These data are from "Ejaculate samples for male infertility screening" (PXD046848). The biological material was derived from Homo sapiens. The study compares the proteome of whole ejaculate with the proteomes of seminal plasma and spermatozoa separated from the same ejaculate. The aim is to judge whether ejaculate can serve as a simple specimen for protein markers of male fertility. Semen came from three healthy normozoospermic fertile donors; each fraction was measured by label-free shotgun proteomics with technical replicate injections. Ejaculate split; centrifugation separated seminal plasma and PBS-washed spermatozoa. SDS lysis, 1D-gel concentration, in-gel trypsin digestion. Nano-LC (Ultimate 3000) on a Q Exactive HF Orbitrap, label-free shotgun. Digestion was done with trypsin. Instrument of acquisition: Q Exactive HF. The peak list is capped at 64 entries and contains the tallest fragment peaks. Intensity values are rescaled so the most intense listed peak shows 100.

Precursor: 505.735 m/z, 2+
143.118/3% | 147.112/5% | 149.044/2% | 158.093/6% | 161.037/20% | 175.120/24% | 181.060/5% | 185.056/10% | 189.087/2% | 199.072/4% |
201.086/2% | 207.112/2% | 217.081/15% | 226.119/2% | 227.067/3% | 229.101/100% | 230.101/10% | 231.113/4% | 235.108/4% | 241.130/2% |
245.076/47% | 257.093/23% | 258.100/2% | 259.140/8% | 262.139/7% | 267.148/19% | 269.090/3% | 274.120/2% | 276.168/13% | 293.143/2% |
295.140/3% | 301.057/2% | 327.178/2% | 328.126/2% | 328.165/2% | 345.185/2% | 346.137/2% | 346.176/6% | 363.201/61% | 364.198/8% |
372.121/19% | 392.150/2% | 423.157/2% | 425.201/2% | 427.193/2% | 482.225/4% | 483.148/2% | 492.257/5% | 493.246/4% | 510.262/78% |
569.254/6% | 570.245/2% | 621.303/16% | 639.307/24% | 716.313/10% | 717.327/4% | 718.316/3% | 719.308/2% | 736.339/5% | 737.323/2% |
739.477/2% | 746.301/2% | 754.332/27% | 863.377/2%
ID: FFFSGYDK
Estimated confidence: fairly confident
Modified residues: none
Elemental formula: C51H63N9O13
Intensity explained: 9%
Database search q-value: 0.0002
Source protein: Carbonic anhydrase 4 (CA4, P22748)
Protein positions: 70-77
Order taken from the database: none
Peaks accounted for: y1 = 147.112; y2 = 262.139; a2 = 267.148; b2 = 295.140; y3 = 425.201; y4 = 482.225; y5 = 569.254; y6 = 716.313; y7 = 863.377